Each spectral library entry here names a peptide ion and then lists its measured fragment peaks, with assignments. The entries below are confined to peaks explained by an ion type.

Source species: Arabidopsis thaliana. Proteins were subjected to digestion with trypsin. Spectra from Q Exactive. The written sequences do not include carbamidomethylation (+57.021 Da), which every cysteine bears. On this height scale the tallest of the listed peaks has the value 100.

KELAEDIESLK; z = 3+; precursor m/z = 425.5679
347.231 46 y3
442.271 46 b4
458.257 49 y4-H2O
476.274 88 y4
571.311 22 b5
589.356 30 y5
668.330 23 b6-H2O
686.341 100 b6
704.382 42 y6
Confidence in the match: very strong